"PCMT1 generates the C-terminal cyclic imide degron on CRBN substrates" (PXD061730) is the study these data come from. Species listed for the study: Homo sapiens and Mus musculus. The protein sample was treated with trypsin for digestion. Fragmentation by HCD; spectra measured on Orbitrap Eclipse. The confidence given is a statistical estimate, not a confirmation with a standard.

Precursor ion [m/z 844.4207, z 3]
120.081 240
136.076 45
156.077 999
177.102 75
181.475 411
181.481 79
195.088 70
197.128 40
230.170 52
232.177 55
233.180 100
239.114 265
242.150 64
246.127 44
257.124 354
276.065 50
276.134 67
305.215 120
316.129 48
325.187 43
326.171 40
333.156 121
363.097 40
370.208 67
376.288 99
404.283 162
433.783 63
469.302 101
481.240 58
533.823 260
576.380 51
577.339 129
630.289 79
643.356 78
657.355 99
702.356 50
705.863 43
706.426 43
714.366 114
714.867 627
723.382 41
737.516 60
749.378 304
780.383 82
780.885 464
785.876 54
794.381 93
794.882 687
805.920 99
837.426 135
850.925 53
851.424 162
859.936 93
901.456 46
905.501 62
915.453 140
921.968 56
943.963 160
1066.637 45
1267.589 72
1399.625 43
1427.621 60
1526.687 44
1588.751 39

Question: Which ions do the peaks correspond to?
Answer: y1 +H 156.077, y2 +T 257.124, y3 +L 370.208, y6 +GFQ 702.356, b1 +(+304.21)-K(+304.21) 737.516, b2^2+ +E 433.783, b3^2+ +A 469.302, b4 +E 1066.637, b4^2+ 533.823, b5^2+ +S 577.339, b6^2+ +C(+57.02) 657.355, b7^2+ +D 714.867, b8 +C(+57.02) 1588.751, b8^2+ 794.882, b9^2+ +L 851.424, b10^2+ +Q 915.453, b11^2+ +G 943.963, y2-H2O 239.114, y4-NH3 481.240, b7-H2O^2+ 705.863, b8-H2O^2+ 785.876, LQ internal 242.150, C(+57.02)D internal 276.065, FQ internal 276.134, QGF internal 333.156, SC(+57.02)D internal 363.097, imm(F) 120.081, cleaved tag 305.215

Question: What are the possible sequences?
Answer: (+304.21)-K(+304.21)EAESC(+57.02)DC(+57.02)LQGFQLTH
Assignment confidence: 0.99

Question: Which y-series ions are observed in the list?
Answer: y1, y2, y3 and y6.